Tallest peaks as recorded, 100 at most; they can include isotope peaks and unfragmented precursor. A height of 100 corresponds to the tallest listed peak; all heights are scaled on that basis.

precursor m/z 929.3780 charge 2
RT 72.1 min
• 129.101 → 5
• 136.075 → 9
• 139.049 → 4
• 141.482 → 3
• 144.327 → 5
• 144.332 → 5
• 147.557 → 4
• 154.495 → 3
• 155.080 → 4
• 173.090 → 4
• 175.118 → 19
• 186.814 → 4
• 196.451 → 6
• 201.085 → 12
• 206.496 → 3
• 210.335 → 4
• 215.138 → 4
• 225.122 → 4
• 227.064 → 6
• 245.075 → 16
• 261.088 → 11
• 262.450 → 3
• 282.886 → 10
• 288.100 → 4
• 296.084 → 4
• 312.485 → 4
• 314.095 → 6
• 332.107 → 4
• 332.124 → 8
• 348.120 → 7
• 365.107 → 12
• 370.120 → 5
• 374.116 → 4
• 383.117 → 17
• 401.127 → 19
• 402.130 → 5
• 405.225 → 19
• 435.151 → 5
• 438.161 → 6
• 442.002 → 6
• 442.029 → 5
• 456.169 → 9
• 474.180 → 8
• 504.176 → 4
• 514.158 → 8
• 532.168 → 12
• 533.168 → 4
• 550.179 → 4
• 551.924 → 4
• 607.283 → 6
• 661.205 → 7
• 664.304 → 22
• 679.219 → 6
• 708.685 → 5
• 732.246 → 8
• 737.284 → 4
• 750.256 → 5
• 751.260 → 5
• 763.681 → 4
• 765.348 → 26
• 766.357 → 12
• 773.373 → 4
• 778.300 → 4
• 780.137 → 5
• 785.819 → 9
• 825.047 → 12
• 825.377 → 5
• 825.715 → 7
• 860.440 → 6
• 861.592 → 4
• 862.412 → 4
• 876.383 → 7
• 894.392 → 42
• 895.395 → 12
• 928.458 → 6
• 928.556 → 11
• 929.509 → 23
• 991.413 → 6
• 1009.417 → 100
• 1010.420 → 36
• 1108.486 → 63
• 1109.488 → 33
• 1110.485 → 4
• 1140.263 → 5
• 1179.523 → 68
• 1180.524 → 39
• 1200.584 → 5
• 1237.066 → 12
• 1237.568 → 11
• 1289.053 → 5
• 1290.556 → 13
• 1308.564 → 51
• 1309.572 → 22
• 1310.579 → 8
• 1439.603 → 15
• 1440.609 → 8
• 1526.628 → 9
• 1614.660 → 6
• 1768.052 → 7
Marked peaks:
ion	m/z
y9+	1009.417
y11+	1179.523
y10+	1108.486
y12+	1308.564
y8+	894.392
y11+ 13C	1180.524
y9+ 13C	1010.420
y10+ 13C	1109.488
y7+	765.348
y6+	664.304
y12+ 13C	1309.572
b4-H2O+	401.127
y3+	405.225
y1+	175.118
b2+	245.075
y13+	1439.603
y12-H2O+	1290.556
y7+ 13C	766.357
y8+ 13C	895.395
int EA	201.085
b5-H2O+	532.168
int ME	261.088
y14+	1526.628
int MEA	332.124
y13+ 13C	1440.609
b7-H2O+	732.246
y12+ 13C2	1310.579
int SME	348.120
b6-H2O+	661.205
y8-H2O+	876.383
b2-H2O+	227.064
y9-H2O+	991.413
y5+	607.283
b6+	679.219
b3-H2O+	314.095
b7+	750.256
b4-H2O+ 13C	402.130
int SSME	435.151
b5-H2O+ 13C	533.168
b3+	332.107
y10+ 13C2	1110.485
b5+	550.179
int EA-CO	173.090
Top candidate: EDSSMEAVDETGSDMVR, probability 99%
Precursor error: +0.6 ppm; Organism: Sparus aurata; Residues whose order the peaks leave open: E1-D2, S13-D14, M15-V16

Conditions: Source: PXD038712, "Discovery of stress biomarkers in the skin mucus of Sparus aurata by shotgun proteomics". The biological material was derived from Sparus aurata. Sample conditions: material: skin mucus; treatment: hypoxia. The digesting enzyme was trypsin. Instrument = Q Exactive.